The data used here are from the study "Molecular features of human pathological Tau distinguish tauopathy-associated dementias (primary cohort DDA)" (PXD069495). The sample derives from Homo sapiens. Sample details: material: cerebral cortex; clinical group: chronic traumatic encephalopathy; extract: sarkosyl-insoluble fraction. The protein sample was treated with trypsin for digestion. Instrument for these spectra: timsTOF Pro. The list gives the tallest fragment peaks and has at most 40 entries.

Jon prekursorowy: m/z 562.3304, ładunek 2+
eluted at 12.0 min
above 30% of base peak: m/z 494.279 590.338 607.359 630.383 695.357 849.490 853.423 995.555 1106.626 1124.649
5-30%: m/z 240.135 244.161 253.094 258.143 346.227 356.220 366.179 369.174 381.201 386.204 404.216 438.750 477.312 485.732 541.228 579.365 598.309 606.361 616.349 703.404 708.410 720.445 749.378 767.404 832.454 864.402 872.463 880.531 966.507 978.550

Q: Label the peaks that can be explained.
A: 404.216 (y3+ +EQK), 630.383 (y5+ +LL), 880.531 (y7+ +HL), 995.555 (y8+ +D), 494.279 (b4+), 607.359 (b5+ +L), 720.445 (b6+ +L), 849.490 (b7+ +E), 258.143 (y2-NH3+), 386.204 (y3-H2O+), 590.338 (b5-NH3+), 832.454 (b7-NH3+), 579.365 (a5+), 356.220 (int(LLE)), 366.179 (int(DHL))

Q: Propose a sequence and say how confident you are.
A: KDHLLLEQK
Posterior probability: 99%
Competing matches: nothing close

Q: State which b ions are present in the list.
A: b4, b5, b6 and b7.

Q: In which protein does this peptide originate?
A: Hamartin (TSC1, Q92574), residues 919 to 927.

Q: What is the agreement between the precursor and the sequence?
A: theoretical_mz=562.3271; error=+5.8 ppm.